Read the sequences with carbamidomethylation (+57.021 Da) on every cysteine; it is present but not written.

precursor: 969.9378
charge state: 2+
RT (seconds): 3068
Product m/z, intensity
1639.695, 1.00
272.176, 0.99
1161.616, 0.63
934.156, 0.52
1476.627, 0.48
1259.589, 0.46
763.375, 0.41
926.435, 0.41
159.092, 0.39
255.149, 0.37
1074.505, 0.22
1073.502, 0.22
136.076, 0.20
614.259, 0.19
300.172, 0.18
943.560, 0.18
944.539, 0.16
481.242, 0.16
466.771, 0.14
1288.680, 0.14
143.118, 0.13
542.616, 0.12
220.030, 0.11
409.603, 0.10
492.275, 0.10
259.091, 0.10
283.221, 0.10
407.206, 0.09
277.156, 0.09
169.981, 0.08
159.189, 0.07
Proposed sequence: WLYGCWFYRPNETF
Reliability: 0.90
Mods: only the fixed ones
Theoretical neutral mass: 1937.8559 Da
Intensity explained: 59%
Bonds covered: 6 of 13
Taxon: Homo sapiens
Observed mass: 1937.861 Da
Stretches of unproven order: W1-L2, G4-C5, R9-F14
Labelled peaks: 136.076 imm(Y); 159.092 imm(W); 272.176 a2; 277.156 internal-LY; 300.172 b2; 763.375 y6; 926.435 y7; 1073.502 y8; 1074.505 y8 13C; 1259.589 y9; 1476.627 y11; 1639.695 y12

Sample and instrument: The biological material was derived from Homo sapiens. Fragmented by HCD.